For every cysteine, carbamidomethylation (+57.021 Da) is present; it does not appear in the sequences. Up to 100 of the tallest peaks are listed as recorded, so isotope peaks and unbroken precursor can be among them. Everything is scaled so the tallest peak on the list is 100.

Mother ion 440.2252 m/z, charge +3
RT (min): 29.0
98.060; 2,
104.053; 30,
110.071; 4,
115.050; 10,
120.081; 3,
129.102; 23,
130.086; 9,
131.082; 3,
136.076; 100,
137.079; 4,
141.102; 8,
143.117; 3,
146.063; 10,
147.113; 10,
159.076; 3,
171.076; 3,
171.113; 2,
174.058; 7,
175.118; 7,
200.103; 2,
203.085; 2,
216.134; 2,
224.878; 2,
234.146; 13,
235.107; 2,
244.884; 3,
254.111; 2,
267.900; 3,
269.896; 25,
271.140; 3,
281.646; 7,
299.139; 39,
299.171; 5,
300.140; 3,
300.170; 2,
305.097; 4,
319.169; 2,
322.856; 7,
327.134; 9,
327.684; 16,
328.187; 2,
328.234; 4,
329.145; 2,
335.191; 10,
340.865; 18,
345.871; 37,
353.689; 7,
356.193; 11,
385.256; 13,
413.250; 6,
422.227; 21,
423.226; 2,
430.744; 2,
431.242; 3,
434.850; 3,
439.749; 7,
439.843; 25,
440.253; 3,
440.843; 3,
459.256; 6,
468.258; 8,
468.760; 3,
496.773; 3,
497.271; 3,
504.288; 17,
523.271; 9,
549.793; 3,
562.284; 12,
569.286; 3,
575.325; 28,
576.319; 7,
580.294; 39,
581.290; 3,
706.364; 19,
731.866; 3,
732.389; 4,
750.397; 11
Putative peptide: YYK[+114.0429]GLGTSTSK - confident, 99%
Calculated mass: 1317.6565 Da; Precursor mass error: -2.1 ppm; Matched intensity: 46%; Backbone bonds with an ion: 8 of 10; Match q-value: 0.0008; Precursor neutral mass: 1317.654 Da; Order taken from the database: G4-L5
Peak identities:
129.102: y1-H2O
130.086: y1-NH3
131.082: int(GT-CO)
136.076: immonium Y
137.079: immonium Y M+1
143.117: int(GL-CO)
147.113: y1
159.076: int(GT)
171.113: int(GL)
216.134: y2-H2O
234.146: y2
281.646: y6-H2O^2
299.139: a2
300.140: a2 M+1
327.134: b2
335.191: y3
413.250: int(K[+114.0429]GL)
422.227: y4
496.773: y9^2
497.271: y9^2 M+1
523.271: y5
562.284: y6-H2O
580.294: y6
732.389: y8-H2O
750.397: y8

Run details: Organism(s): Mus musculus. Sample details: material: macrophages; treatment: vehicle (PBS); extract: K-ε-GG ubiquitin remnant peptide enrichment. The sample was digested using trypsin. Precursors were fragmented using HCD; instrument: Q Exactive.